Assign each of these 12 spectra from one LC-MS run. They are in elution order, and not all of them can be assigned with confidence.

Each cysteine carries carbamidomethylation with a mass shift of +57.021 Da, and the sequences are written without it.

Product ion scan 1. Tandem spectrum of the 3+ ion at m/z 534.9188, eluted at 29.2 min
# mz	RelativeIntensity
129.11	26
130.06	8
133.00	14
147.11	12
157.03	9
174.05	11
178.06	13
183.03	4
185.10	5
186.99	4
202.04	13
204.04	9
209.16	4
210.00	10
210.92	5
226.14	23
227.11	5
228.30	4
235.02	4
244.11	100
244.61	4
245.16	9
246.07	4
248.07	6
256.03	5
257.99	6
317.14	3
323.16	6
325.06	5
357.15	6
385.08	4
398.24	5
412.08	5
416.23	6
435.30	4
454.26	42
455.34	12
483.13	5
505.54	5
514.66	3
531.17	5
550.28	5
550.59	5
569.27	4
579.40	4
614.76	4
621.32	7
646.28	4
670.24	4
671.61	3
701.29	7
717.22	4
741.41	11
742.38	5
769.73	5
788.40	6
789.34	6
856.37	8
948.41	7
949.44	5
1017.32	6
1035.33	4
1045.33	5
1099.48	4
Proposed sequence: NSCAADDKATDPLPK [99%]
PTMs: only the fixed ones; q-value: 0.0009
Annotated peaks: 147.11 -> y1 | 244.11 -> y2 | 357.15 -> y3 | 454.26 -> y4 | 569.27 -> y5 | 741.41 -> y7 | 435.30 -> y8²⁺ | 1099.48 -> y10 | 550.28 -> y10²⁺ | 621.32 -> y12²⁺ | 701.29 -> y13²⁺ | 202.04 -> b2 | 129.11 -> y1-H2O | 226.14 -> y2-H2O | 185.10 -> b2-NH3 | 717.22 -> b7-NH3 | 1017.32 -> b10-NH3 | 174.05 -> a2 | 455.34 -> y4 iso1 | 742.38 -> y7 iso1

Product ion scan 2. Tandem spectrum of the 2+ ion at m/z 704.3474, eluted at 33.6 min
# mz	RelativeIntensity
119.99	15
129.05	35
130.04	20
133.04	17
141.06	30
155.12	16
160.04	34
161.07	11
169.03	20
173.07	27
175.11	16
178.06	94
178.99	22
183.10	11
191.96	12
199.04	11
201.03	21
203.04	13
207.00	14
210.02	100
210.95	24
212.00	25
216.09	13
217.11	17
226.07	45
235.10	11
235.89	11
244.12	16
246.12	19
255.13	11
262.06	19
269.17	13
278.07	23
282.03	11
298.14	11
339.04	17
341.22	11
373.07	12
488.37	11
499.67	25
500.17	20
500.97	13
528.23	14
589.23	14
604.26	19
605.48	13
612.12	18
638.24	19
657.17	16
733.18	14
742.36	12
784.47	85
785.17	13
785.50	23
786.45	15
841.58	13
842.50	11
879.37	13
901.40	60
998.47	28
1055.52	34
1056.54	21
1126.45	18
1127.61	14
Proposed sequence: (ac)-AAPAGPPAEAAGTER [99%]
PTMs: acetylation on the N-terminus; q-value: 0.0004
Annotated peaks: 175.11 -> y1 | 733.18 -> y7 | 901.40 -> y9 | 998.47 -> y10 | 499.67 -> y10²⁺ | 1055.52 -> y11 | 528.23 -> y11²⁺ | 1126.45 -> y12 | 282.03 -> b3 | 604.26 -> y6 or b7 | 1056.54 -> y11 iso1 | 1127.61 -> y12 iso1

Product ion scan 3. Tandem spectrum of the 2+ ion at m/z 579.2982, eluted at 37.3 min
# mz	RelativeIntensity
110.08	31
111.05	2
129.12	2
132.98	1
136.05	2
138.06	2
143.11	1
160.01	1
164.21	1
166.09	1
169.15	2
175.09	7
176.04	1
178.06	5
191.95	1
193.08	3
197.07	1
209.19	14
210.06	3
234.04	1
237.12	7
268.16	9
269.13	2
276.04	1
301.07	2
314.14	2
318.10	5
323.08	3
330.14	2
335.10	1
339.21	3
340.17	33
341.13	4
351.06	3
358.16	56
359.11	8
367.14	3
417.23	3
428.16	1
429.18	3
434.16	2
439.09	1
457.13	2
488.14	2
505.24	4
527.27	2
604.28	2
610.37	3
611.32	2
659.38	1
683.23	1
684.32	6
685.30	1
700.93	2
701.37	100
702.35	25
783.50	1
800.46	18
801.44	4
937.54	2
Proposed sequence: GYHVPVAVCR [99%]
PTMs: only the fixed ones; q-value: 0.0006
Annotated peaks: 175.09 -> y1 | 505.24 -> y4 | 604.28 -> y5 | 701.37 -> y6 | 800.46 -> y7 | 937.54 -> y8 | 358.16 -> b3 | 457.13 -> b4 | 318.10 -> y2-NH3 | 417.23 -> y3-NH3 | 488.14 -> y4-NH3 | 684.32 -> y6-NH3 | 340.17 -> b3-H2O | 193.08 -> a2 | 330.14 -> a3 | 429.18 -> a4 | 110.08 -> immonium H | 136.05 -> immonium Y | 359.11 -> b3 iso1 | 685.30 -> y6-NH3 iso1 | 702.35 -> y6 iso1 | 801.44 -> y7 iso1

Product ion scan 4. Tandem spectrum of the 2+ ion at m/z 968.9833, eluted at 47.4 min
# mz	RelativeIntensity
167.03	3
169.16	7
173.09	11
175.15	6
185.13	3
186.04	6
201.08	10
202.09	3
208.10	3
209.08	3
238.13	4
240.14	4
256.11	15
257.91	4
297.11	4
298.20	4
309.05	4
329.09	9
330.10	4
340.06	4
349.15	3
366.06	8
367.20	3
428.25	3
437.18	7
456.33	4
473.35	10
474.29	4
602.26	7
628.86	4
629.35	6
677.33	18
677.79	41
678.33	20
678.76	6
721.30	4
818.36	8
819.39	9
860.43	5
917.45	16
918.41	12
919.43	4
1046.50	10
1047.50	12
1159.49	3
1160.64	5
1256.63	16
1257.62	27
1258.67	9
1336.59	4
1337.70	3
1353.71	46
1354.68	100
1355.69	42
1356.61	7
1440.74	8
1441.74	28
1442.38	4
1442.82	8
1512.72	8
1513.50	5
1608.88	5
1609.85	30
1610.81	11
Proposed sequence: AEQPASPPLEVSEEQVAR [99%]
PTMs: none; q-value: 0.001
Annotated peaks: 175.15 -> y1 | 473.35 -> y4 | 602.26 -> y5 | 818.36 -> y7 | 917.45 -> y8 | 1046.50 -> y9 | 1159.49 -> y10 | 1256.63 -> y11 | 628.86 -> y11²⁺ | 1353.71 -> y12 | 677.79 -> y12²⁺ | 1440.74 -> y13 | 1608.88 -> y15 | 201.08 -> b2 | 329.09 -> b3 | 456.33 -> y4-NH3 | 1336.59 -> y12-NH3 | 173.09 -> a2 | 474.29 -> y4 iso1 | 918.41 -> y8 iso1 | 1337.70 -> y12-NH3 iso1

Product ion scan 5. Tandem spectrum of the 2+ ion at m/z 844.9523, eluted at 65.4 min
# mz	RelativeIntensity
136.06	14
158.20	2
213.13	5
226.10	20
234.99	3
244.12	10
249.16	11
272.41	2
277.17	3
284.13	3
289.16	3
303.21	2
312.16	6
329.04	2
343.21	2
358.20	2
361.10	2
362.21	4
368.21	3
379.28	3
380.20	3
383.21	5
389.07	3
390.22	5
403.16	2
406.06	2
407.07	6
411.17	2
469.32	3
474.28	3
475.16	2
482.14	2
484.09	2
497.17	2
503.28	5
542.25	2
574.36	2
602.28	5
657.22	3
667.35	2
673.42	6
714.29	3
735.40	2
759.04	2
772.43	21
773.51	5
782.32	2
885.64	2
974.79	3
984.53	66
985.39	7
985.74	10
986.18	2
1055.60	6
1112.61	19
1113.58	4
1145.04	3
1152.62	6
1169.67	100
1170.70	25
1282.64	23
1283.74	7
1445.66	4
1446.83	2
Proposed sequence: GSVYIGGAPDVAVLTGGR [99%]
PTMs: none; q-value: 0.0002
Annotated peaks: 289.16 -> y3 | 390.22 -> y4 | 503.28 -> y5 | 602.28 -> y6 | 673.42 -> y7 | 772.43 -> y8 | 984.53 -> y10 | 1055.60 -> y11 | 1112.61 -> y12 | 1169.67 -> y13 | 1282.64 -> y14 | 244.12 -> b3 | 407.07 -> b4 | 1152.62 -> y13-NH3 | 226.10 -> b3-H2O | 379.28 -> a4 | 136.06 -> immonium Y | 773.51 -> y8 iso1 | 985.39 -> y10 iso1 | 1113.58 -> y12 iso1 | 1170.70 -> y13 iso1 | 1283.74 -> y14 iso1

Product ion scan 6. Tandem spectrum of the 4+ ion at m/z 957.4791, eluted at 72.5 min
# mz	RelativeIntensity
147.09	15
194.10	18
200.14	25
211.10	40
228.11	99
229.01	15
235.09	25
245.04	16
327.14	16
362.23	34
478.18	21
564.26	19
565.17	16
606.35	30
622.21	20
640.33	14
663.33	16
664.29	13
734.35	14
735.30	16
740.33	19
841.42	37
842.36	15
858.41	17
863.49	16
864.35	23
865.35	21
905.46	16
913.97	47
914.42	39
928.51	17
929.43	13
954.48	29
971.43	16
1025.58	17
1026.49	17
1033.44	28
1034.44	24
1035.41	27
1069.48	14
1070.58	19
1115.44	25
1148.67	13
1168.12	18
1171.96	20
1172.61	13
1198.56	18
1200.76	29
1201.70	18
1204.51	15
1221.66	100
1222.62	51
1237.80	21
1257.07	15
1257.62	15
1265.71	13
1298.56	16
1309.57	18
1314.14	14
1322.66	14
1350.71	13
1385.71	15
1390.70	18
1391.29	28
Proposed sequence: VQVDEDDFVHIQVFESLPHENKPVALTSYQTNK [90%]
PTMs: none; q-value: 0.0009
Annotated peaks: 147.09 -> y1 | 362.23 -> y3 | 740.33 -> y6 | 841.42 -> y7 | 954.48 -> y8 | 1025.58 -> y9 | 1221.66 -> y11 | 913.97 -> y16²⁺ | 1265.71 -> y22²⁺ | 1322.66 -> y23²⁺ | 1390.70 -> y24²⁺ | 1200.76 -> y31³⁺ | 228.11 -> b2 | 211.10 -> b2-NH3 | 200.14 -> a2 | 327.14 -> b3 or y5²⁺ | 842.36 -> y7 iso1 | 1222.62 -> y11 iso1

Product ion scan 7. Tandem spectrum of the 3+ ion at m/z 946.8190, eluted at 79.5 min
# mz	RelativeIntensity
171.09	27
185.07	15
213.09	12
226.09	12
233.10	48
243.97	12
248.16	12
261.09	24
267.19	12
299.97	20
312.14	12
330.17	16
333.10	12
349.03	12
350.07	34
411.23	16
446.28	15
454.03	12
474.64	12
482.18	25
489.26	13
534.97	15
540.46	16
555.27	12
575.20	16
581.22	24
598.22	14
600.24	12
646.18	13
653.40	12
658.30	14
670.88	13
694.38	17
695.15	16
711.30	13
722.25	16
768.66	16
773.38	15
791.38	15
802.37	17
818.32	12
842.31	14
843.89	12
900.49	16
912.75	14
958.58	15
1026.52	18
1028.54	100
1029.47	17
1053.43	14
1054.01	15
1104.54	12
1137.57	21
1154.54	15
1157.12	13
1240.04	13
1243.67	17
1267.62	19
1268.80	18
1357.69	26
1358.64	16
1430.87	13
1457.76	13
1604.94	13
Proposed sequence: FLVLENEYQVFVNSKPICQFAHR [90%]
PTMs: only the fixed ones; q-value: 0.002
Annotated peaks: 312.14 -> y2 | 658.30 -> y5 | 818.32 -> y6 | 1028.54 -> y8 | 1243.67 -> y10 | 1357.69 -> y11 | 802.37 -> y13²⁺ | 1240.04 -> y20²⁺ | 261.09 -> b2 | 842.31 -> b14²⁺ | 233.10 -> a2 | 1029.47 -> y8 iso1 | 1358.64 -> y11 iso1

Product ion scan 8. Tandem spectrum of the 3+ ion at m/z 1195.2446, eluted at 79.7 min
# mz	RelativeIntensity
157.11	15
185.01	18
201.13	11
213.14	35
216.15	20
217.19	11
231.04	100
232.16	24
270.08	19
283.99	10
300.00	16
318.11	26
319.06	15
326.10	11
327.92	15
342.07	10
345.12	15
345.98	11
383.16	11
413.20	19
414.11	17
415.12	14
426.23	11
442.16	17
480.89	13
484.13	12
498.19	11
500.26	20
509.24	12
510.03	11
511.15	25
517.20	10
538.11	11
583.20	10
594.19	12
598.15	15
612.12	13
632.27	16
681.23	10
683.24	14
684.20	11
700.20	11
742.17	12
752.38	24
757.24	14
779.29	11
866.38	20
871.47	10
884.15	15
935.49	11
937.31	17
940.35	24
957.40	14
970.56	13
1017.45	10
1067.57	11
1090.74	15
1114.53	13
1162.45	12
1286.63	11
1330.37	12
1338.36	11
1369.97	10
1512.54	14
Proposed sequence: unidentified

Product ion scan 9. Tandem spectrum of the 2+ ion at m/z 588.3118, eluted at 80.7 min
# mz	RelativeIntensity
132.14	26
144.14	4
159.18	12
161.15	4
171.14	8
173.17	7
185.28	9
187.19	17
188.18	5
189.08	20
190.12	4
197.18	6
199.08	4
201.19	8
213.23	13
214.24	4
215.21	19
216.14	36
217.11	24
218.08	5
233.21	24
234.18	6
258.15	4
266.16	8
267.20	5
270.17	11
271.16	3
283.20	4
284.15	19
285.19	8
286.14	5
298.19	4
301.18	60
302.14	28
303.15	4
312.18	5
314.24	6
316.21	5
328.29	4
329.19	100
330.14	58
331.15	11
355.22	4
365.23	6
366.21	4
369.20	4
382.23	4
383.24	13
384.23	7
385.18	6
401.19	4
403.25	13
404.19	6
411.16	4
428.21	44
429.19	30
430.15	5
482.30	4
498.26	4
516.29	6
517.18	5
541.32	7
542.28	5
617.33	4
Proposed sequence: none found

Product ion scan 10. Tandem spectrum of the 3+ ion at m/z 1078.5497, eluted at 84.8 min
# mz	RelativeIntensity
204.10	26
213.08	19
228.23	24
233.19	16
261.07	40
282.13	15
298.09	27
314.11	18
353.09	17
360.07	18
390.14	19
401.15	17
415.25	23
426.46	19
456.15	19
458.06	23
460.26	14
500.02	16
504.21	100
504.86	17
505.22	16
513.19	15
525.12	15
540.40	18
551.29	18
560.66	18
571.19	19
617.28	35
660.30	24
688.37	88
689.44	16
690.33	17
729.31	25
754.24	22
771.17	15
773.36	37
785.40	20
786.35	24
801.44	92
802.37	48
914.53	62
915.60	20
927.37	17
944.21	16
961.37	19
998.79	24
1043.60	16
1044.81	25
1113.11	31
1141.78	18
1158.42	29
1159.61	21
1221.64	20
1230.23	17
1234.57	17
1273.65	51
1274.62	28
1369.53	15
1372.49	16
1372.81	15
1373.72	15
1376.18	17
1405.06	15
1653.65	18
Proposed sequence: IFVASVEAGSPAEFSQLQVDDEIIAINNTR [90%]
PTMs: none; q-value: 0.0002
Annotated peaks: 390.14 -> y3 | 504.21 -> y4 | 688.37 -> y6 | 801.44 -> y7 | 401.15 -> y7²⁺ | 914.53 -> y8 | 1043.60 -> y9 | 1372.81 -> y12 | 261.07 -> b2 | 360.07 -> b3 | 961.37 -> b10 | 233.19 -> a2 | 617.28 -> y5 or b6 | 1273.65 -> y11 or b24²⁺ | 689.44 -> y6 iso1 | 802.37 -> y7 iso1 | 915.60 -> y8 iso1 | 1373.72 -> y12 iso1

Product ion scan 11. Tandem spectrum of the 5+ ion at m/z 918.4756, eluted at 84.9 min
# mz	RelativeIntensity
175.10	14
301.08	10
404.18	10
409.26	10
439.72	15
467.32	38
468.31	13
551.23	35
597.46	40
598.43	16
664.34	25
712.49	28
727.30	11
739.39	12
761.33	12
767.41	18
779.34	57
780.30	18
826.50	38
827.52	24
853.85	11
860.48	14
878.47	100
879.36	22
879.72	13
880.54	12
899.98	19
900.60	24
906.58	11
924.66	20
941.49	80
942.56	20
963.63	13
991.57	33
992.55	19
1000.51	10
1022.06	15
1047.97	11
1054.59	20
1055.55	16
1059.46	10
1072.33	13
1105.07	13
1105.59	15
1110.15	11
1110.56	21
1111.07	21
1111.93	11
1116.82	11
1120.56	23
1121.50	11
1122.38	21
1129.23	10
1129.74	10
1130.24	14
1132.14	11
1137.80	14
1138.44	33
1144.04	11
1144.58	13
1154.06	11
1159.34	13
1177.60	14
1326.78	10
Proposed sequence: none found

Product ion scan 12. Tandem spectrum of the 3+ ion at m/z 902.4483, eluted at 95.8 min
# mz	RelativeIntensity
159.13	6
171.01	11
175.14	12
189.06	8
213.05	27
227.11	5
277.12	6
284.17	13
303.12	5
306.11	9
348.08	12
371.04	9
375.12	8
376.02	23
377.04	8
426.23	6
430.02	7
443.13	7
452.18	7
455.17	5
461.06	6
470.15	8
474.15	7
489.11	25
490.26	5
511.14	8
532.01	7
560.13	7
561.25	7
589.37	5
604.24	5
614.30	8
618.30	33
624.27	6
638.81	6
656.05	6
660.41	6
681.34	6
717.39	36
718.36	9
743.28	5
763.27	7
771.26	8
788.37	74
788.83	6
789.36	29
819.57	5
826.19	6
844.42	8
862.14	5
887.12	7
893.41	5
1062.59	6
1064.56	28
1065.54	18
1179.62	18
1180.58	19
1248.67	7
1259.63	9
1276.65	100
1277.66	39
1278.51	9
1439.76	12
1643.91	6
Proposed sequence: STLSVTCLVTGFYPDYIAVEWQR [99%]
PTMs: only the fixed ones; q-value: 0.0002
Annotated peaks: 175.14 -> y1 | 303.12 -> y2 | 489.11 -> y3 | 618.30 -> y4 | 717.39 -> y5 | 788.37 -> y6 | 1064.56 -> y8 | 1179.62 -> y9 | 1276.65 -> y10 | 638.81 -> y10²⁺ | 1439.76 -> y11 | 1643.91 -> y13 | 189.06 -> b2 | 589.37 -> b6 | 375.12 -> b7²⁺ | 1062.59 -> b10 | 171.01 -> b2-H2O | 284.17 -> b3-H2O | 844.42 -> b8-H2O | 1248.67 -> b12-H2O | 159.13 -> immonium W | 490.26 -> y3 iso1 | 718.36 -> y5 iso1 | 1065.54 -> y8 iso1 | 1277.66 -> y10 iso1

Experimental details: The digesting enzyme was trypsin. Fragmented by HCD. MS2 resolution: low (0.5 m/z tolerance).